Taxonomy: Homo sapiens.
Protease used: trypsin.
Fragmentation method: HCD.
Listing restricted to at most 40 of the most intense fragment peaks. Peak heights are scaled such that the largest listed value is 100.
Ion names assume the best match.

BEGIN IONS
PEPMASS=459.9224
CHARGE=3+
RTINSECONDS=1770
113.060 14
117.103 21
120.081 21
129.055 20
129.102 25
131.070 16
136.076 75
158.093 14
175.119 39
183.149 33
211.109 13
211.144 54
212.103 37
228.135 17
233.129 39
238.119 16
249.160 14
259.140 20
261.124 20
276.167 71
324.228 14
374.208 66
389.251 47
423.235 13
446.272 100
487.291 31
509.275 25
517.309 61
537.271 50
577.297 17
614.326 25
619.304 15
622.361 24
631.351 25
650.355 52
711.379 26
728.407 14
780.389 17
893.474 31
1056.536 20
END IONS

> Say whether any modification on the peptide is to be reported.
Negative.

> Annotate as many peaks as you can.
175.119 y(1), 276.167 y(2), 389.251 y(3), 446.272 y(4), 517.309 y(5), 631.351 y(6), 728.407 y(7), 211.144 b(2), 324.228 b(3), 487.291 b(4), 650.355 b(5), 158.093 y(1)-NH3, 259.140 y(2)-NH3, 614.326 y(6)-NH3, 711.379 y(7)-NH3, 183.149 a(2), 622.361 a(5), 212.103 int(PN), 233.129 int(YP-CO), 261.124 int(YP), 374.208 int(PLY), 537.271 int(PLYY), 136.076 Imm-Y

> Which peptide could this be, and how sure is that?
IPLYYPNAGLTR
Confidence in the match: 0.99
Other candidates: n/a

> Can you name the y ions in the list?
y1, y2, y3, y4, y5, y6 and y7.

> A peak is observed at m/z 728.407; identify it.
The ion at m/z 728.407 is y(7), corresponding to the last 7 residues (PNAGLTR), charge 1+.

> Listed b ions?
b2, b3, b4 and b5.

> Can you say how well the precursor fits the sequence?
Error +0.1 ppm vs. calculated m/z 459.9224.